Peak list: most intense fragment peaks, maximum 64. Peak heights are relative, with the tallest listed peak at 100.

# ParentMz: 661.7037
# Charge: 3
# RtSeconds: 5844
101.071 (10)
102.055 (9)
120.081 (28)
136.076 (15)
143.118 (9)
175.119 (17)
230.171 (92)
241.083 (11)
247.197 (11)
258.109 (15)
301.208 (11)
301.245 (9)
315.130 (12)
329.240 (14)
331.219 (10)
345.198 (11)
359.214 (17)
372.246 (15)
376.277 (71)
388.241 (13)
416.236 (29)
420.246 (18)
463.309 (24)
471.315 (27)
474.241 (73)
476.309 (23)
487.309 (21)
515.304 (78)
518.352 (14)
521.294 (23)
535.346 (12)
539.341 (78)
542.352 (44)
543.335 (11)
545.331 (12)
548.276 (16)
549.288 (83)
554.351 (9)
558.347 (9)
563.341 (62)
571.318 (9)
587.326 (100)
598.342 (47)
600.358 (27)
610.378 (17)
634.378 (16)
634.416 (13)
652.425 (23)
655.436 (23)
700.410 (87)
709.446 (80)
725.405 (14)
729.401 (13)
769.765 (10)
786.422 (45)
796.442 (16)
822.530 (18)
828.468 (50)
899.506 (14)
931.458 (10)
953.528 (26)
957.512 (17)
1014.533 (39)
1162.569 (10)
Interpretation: [+229.1629]-EDIIQEGM[+15.9949]IGLYK[+229.1629] (99%)
Mods: a TMT 6/10/11-plex tag on the N-terminus, oxidation on M8 and a TMT 6/10/11-plex tag on K13
Precursor error: +4.7 ppm
Bond coverage: 12 of 12
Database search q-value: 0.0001
Protein: RNA polymerase, sigma-24 subunit, ECF subfamily (Dhaf_0402, B8G1U6)
Organism: Desulfitobacterium hafniense
Stretches of unproven order: none
Peak assignments: y(1) = 376.277, y(2) = 539.341, y(3) = 652.425, y(4) = 709.446, y(5) = 822.530, b(1) = 359.214, b(2) = 474.241, b(3) = 587.326, b(4) = 700.410, b(5) = 828.468, b(6) = 957.512, b(7) = 1014.533, y(3)-H2O = 634.416, a(1) = 331.219, internal QEG = 315.130, immonium Q = 101.071, immonium E = 102.055, immonium Y = 136.076, whole tag = 230.171

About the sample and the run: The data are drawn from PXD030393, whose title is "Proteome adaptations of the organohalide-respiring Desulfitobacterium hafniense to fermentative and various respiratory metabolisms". Organism: Desulfitobacterium hafniense DCB-2. Sample details: strain: DCB-2; material: cells; extract: OFF-Gel peptide fraction; fraction: 01. The proteins were cleaved with trypsin. Fragment spectra were generated by HCD and measured on Orbitrap Fusion Lumos.